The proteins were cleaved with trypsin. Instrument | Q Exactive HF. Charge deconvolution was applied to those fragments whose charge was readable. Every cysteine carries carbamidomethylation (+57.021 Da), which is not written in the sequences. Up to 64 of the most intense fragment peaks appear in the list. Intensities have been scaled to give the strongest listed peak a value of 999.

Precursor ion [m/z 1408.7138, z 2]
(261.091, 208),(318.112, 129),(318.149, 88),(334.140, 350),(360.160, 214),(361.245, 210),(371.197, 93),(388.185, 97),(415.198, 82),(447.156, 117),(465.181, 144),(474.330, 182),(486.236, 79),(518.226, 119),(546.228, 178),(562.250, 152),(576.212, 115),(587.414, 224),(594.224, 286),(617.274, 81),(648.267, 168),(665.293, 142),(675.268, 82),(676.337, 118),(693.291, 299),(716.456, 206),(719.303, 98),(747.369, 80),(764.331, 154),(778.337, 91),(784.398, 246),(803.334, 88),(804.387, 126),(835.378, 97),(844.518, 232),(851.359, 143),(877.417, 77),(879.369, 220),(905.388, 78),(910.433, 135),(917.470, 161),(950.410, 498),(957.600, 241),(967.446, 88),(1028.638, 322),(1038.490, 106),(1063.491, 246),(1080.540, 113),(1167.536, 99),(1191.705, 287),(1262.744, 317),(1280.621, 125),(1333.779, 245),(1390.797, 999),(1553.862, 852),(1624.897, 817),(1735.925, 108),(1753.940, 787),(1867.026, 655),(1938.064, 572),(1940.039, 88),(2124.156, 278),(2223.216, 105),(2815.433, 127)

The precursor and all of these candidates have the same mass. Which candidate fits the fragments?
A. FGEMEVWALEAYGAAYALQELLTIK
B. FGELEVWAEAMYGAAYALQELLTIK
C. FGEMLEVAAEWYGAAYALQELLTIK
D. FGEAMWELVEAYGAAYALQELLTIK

A

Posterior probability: 0.99
Fragment matches:
1390.797 → y13
1553.862 → y14
1624.897 → y15
1753.940 → y16
1867.026 → y17
1938.064 → y18
950.410 → b8
334.140 → b3
1028.638 → y9
1262.744 → y11
693.291 → b6
1191.705 → y10
594.224 → b5
2124.156 → y19
1063.491 → b9
1333.779 → y12
957.600 → y8
844.518 → y7
587.414 → y5
879.369 → b7
360.160 → MEV internal
361.245 → y3
261.091 → EM internal
716.456 → y6
474.330 → y4
465.181 → b4
318.112 → GEM internal
447.156 → GEME internal
576.212 → b5-18
1735.925 → y16-18
2223.216 → y20
415.198 → EVW internal
486.236 → EVWA internal